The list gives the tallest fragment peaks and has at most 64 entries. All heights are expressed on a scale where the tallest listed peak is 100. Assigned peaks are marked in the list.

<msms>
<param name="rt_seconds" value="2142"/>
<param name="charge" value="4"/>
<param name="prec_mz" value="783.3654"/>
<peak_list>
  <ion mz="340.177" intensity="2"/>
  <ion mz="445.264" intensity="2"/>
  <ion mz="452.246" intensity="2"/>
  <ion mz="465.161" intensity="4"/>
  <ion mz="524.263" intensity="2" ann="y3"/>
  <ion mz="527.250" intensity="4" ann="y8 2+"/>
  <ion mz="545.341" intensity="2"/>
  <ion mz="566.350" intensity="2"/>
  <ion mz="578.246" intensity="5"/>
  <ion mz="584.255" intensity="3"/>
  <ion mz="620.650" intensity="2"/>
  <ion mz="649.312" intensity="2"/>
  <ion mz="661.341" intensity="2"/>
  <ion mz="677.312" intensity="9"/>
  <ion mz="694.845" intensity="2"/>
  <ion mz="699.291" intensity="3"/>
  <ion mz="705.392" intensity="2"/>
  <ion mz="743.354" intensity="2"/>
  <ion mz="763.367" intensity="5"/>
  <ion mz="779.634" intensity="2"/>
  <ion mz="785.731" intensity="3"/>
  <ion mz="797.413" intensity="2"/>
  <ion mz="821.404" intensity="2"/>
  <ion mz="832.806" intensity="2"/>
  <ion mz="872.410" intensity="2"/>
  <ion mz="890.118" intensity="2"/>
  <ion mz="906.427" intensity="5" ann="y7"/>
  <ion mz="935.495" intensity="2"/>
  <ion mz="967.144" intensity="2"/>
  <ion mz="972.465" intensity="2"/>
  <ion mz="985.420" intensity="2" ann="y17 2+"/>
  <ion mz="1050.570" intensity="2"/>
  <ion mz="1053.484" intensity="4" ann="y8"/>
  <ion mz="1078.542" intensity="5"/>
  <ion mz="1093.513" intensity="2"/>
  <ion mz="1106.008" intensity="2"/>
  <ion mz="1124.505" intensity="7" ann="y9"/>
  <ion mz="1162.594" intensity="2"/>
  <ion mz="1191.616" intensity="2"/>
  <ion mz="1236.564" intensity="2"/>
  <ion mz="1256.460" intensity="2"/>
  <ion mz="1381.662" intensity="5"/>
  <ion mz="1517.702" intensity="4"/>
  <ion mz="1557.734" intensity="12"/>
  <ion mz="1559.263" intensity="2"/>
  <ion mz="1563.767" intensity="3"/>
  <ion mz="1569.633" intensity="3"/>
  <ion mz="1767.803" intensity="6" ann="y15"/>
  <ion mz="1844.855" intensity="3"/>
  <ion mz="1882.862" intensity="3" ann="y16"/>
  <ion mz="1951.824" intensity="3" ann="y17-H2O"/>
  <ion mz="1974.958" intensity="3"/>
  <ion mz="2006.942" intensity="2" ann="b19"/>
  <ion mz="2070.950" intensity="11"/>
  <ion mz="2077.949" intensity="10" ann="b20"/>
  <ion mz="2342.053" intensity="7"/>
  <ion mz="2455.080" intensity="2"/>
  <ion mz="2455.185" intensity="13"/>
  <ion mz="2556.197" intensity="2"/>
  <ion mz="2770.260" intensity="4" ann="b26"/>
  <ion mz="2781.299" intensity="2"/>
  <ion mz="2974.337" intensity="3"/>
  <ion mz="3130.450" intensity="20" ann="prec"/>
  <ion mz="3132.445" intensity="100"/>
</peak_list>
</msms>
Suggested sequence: C[Carbamidomethyl]SPHLVLSALT[Dehydrated]SDNHGATYAFSGTHYWR, probability 10%; C[Carbamidomethyl]SPHLVLSALTS[Dehydrated]DNHGATYAFSGTHYWR, probability 5%; C[Carbamidomethyl]SPHLVLSALTSD[Dehydrated]NHGATYAFSGTHYWR, probability 5%; C[Carbamidomethyl]SPHLVLS[Dehydrated]ALTSDNHGATYAFSGTHYWR, probability 5%

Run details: Source organism: Homo sapiens. The proteins were cleaved with trypsin. The mass spectrometer was maXis.